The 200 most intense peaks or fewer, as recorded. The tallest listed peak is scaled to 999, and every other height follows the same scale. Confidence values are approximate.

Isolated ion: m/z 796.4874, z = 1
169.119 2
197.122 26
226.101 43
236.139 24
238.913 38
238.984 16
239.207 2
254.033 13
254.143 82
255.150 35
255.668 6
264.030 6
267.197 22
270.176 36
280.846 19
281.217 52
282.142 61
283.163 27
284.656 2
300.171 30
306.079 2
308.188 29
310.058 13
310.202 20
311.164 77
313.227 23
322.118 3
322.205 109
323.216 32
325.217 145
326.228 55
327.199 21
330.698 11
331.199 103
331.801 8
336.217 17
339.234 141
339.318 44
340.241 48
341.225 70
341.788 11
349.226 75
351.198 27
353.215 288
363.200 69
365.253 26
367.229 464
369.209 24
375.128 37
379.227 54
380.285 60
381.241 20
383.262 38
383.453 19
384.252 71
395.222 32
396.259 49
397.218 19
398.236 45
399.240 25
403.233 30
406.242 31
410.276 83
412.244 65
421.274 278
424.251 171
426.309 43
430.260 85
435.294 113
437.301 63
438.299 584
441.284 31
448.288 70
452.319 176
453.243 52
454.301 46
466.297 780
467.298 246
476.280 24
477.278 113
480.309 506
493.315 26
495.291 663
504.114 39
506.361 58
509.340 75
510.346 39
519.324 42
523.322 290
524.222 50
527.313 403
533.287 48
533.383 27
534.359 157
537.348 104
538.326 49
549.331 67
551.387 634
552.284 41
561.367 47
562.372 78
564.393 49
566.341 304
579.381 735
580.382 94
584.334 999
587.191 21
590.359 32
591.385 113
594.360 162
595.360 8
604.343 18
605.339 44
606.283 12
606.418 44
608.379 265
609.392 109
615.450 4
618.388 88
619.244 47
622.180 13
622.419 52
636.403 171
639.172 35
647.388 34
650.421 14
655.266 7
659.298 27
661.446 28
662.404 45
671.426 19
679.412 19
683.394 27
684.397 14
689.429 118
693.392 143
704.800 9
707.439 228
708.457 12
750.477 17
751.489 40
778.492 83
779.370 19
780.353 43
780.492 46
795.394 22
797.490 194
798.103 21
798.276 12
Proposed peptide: LVGPVLGAA
Confidence in the match: 99%
Mods: none
Molecular formula: C37H65N9O10
Calculated monoisotopic mass: 795.4854 Da
Intensity explained: 47%
Bonds covered: 8 of 8
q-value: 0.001
Protein match: Disintegrin and metalloproteinase domain-containing protein 9 (ADAM9, Q13443)
Protein's organism: Homo sapiens
Precursor neutral mass: 795.480 Da
Residues the ladder does not order: none
Ions assigned:
y4: 331.199
y5: 430.260
y6: 527.313
y7: 584.334
y8: 683.394
b3: 270.176
b4: 367.229
b5: 466.297
b6: 579.381
b7: 636.403
b8: 707.439
b4-H2O: 349.226
b5-H2O: 448.288
b6-H2O: 561.367
b7-H2O: 618.388
b8-H2O: 689.429
a4: 339.234
a5: 438.299
a6: 551.387
int(VGP): 254.143
int(VGPV): 353.215
int(VGP) iso1: 255.150
a4 iso1: 340.241
b5 iso1: 467.298
b6 iso1: 580.382
y8 iso1: 684.397

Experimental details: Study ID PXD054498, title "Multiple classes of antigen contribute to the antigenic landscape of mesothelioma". The origin of the sample is Homo sapiens. Sample conditions: material: pleural effusion cells; clinical group: epithelioid malignant pleural mesothelioma; extract: HLA class I peptides (W6/32 immunoprecipitation). Undigested sample; no protease applied. For these measurements the instrument was Bruker Daltonics timsTOF series.